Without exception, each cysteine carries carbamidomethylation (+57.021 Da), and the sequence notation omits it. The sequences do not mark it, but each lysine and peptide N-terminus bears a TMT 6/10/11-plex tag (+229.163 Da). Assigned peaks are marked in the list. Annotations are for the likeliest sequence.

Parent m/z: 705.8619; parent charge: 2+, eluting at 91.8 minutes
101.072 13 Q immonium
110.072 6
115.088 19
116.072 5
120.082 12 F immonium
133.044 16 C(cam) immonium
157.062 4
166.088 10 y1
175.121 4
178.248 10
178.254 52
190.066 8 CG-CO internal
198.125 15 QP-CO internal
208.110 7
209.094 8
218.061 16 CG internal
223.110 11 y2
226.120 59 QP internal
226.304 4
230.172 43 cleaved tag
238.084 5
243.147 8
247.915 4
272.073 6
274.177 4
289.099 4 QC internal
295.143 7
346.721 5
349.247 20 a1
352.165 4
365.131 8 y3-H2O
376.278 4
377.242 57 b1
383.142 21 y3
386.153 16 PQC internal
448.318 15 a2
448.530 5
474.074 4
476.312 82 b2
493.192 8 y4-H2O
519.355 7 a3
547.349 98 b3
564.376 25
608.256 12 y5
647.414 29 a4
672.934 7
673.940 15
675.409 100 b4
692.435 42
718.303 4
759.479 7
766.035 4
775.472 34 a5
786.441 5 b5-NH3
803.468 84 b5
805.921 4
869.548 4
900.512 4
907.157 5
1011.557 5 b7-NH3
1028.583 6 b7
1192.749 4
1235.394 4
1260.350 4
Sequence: FVAQQPQCGF
Reliability: very strong
Runners-up: none
Modifications: only the fixed ones | Molecular formula: C61[13C]4H96N15[15N]O17S | Share of listed intensity explained: 73% | Cleavages seen: 8 of 9 | Protein match: Carbon monoxide dehydrogenase (Dhaf_2798, B8FXA3) | Location: 52-61 | Organism: Desulfitobacterium hafniense | Residues whose order the peaks leave open: P6-Q7

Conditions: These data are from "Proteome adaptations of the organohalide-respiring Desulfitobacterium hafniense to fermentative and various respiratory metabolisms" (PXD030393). Species sampled: Desulfitobacterium hafniense DCB-2. Sample conditions: strain: DCB-2; material: cells; extract: OFF-Gel peptide fraction; fraction: 04. The peptides come from proteins digested with trypsin. Instrument and fragmentation method: Orbitrap Fusion Lumos, HCD.